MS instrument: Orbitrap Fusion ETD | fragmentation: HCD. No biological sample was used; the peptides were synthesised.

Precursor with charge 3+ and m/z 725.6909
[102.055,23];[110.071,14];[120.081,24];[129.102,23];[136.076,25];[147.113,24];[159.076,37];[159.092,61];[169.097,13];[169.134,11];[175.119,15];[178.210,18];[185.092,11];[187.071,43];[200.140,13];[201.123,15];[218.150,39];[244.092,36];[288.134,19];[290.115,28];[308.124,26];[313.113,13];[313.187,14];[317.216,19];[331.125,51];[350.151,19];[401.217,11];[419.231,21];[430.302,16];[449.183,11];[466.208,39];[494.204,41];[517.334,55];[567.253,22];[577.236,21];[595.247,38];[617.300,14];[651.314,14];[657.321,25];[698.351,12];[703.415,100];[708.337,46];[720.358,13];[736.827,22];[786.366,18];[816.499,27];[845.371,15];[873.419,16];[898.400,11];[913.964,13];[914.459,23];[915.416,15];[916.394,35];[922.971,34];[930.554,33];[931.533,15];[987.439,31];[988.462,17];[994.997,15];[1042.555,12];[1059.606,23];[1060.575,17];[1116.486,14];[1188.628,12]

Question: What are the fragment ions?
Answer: 147.113 (y1 +K) | 218.150 (y2 +A) | 317.216 (y3 +V) | 430.302 (y4 +L) | 517.334 (y5 +S) | 703.415 (y6 +W) | 816.499 (y7 +L) | 930.554 (y8 +N) | 1188.628 (y10 +EE) | 922.971 (y17++) | 994.997 (y19++ +GS) | 187.071 (b2 +DA) | 244.092 (b3 +G) | 331.125 (b4 +S) | 845.371 (b9) | 916.394 (b10 +A) | 987.439 (b11 +A) | 1116.486 (b12 +E) | 736.827 (b15++ +ENL) | 129.102 (y1-H2O) | 200.140 (y2-H2O) | 201.123 (y2-NH3) | 1042.555 (y9-NH3) | 913.964 (y17-H2O++) | 914.459 (y17-NH3++) | 313.113 (b4-H2O) | 898.400 (b10-H2O) | 159.076 (a2) | 185.092 (internal SP) | 313.187 (internal PSK) | 102.055 (E immonium) | 159.092 (W immonium)

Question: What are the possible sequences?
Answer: DAGSPSKDSAAEENLWSLVAK (confident, 99%)

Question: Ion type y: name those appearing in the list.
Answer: y1, y2, y3, y4, y5, y6, y7, y8, y10, y17 and y19.

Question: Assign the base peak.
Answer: Assignment for m/z 703.415: y6, i.e. the last 6 residues (WSLVAK), charge 1+.